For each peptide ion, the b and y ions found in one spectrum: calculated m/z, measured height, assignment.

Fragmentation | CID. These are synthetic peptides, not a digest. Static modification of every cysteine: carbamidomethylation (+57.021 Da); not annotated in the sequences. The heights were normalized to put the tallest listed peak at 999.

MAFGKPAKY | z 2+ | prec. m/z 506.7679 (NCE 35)
182.081 120 y1
203.085 290 b2
310.176 60 y2
332.195 20 y6^2
350.153 180 b3
381.213 10 y3
405.729 999 y7^2
407.175 100 b4
416.231 200 b8^2
441.248 390 y8^2
478.266 310 y4
535.270 70 b5
606.361 60 y5
663.382 420 y6
703.360 90 b7
810.451 659 y7
831.455 220 b8
881.488 180 y8

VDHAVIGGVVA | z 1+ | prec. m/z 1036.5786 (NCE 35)
352.162 20 b3
423.199 40 b4
522.267 100 b5
614.387 10 y7
635.351 200 b6
692.373 90 b7
749.394 180 b8
822.483 50 y9
848.462 999 b9
947.531 899 b10

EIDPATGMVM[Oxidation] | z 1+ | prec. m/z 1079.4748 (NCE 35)
396.162 20 y3
453.184 50 y4
554.231 160 y5
625.268 10 y6
627.298 70 b6
684.320 60 b7
722.321 549 y7
815.360 470 b8
837.348 210 y8
914.429 999 b9

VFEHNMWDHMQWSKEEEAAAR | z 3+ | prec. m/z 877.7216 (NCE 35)
317.193 30 y3
379.668 30 b6^2
388.230 130 y4
452.230 30 y8^2
495.746 60 y9^2
513.246 140 b4
517.273 130 y5
530.221 20 b8^2
588.786 100 y10^2
598.751 160 b9^2
627.289 110 b5
646.315 240 y6
652.815 70 y11^2
664.271 100 b10^2
718.335 210 y12^2
728.300 300 b11^2
758.329 140 b6
775.358 410 y7
786.865 999 y13^2
821.340 140 b12^2
844.378 410 y14^2
864.856 40 b13^2
903.453 180 y8
928.903 110 b14^2
937.418 350 y15^2
944.408 100 b7
990.485 400 y9
993.425 70 b15^2
1002.938 400 y16^2
1057.946 100 b16^2
1059.435 759 b8
1122.467 140 b17^2
1128.489 509 y18^2
1157.986 20 b18^2
1176.564 310 y10
1193.010 360 y19^2
1196.494 100 b9
1229.023 80 b20^2
1266.545 30 y20^2
1304.623 120 y11
1327.535 100 b10
1435.663 10 y12
1455.593 50 b11
1641.673 20 b12

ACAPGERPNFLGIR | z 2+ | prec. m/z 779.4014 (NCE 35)
232.075 25 b2
288.203 25 y2
303.112 62 b3
345.224 87 y3
371.669 12 b7^2
400.165 25 b4
408.740 25 y7^2
457.186 37 b5
458.309 100 y4
486.791 687 y8^2
550.751 25 b10^2
551.312 37 y9^2
579.823 25 y10^2
586.229 75 b6
605.377 125 y5
607.293 62 b11^2
628.349 637 y11^2
635.803 75 b12^2
663.867 312 y12^2
692.346 50 b13^2
719.420 50 y6
742.330 375 b7
743.883 137 y13^2
816.473 999 y7
839.383 25 b8
953.426 75 b9
972.574 62 y8
1100.494 100 b10
1101.616 50 y9
1213.578 250 b11
1255.691 25 y11
1270.600 162 b12
1383.684 337 b13